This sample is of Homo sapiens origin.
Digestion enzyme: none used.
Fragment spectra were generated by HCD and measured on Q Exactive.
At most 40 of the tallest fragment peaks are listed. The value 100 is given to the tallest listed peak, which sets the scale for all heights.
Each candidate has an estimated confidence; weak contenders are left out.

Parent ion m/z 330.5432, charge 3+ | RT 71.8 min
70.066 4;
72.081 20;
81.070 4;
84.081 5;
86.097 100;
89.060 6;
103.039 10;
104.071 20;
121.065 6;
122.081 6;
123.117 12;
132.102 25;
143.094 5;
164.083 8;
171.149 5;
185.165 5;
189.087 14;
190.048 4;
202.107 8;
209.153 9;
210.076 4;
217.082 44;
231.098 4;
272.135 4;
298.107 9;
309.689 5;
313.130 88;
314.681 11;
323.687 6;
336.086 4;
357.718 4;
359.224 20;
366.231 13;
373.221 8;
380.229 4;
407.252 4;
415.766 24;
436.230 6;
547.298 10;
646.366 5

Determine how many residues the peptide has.
8 residues.

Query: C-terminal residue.
The residue is leucine or isoleucine (L/I).

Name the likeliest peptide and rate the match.
RDFKVVLL (prob. 0.98)

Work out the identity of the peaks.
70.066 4 [unknown];
72.081 20 [imm. V];
81.070 4 [unknown];
84.081 5 [imm. K-NH3];
86.097 100 [imm. L/I];
89.060 6 [unknown];
103.039 10 [unknown];
104.071 20 [unknown];
121.065 6 [unknown];
122.081 6 [unknown];
123.117 12 [unknown];
132.102 25 [y1];
143.094 5 [unknown];
164.083 8 [unknown];
171.149 5 [unknown];
185.165 5 [unknown];
189.087 14 [unknown];
190.048 4 [unknown];
202.107 8 [unknown];
209.153 9 [unknown];
210.076 4 [unknown];
217.082 44 [unknown];
231.098 4 [unknown];
272.135 4 [b2];
298.107 9 [unknown];
309.689 5 [unknown];
313.130 88 [unknown];
314.681 11 [b5-H2O²⁺];
323.687 6 [b5²⁺];
336.086 4 [unknown];
357.718 4 [unknown];
359.224 20 [unknown];
366.231 13 [unknown];
373.221 8 [b6²⁺];
380.229 4 [unknown];
407.252 4 [unknown];
415.766 24 [unknown];
436.230 6 [unknown];
547.298 10 [b4];
646.366 5 [b5]

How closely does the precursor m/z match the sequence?
Calculated m/z: 330.5429; error: +0.8 ppm.

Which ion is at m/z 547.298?
The peak at m/z 547.298 is assigned to b4, which represents the first 4 residues (RDFK), charge 1+.

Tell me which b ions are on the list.
b2, b4, b5 and b6.